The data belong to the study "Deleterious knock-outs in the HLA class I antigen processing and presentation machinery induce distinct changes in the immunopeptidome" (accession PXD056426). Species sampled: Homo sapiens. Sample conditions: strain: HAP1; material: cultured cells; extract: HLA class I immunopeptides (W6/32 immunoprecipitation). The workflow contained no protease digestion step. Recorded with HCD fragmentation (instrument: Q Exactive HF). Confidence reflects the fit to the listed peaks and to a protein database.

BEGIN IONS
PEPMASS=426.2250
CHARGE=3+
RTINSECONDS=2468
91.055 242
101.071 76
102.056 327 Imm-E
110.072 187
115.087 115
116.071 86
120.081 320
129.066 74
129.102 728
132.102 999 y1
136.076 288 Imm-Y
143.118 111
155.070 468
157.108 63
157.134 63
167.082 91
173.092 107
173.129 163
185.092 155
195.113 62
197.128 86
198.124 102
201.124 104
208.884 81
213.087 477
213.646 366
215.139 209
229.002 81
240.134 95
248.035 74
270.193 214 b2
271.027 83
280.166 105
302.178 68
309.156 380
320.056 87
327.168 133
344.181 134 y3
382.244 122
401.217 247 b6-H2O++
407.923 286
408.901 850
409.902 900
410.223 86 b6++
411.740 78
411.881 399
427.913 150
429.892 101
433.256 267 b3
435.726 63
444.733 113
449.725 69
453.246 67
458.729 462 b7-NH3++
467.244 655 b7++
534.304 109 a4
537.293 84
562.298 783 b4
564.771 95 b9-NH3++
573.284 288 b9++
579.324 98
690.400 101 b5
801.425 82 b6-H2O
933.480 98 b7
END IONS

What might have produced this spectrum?
- RLYEKENPDI, probability 0.99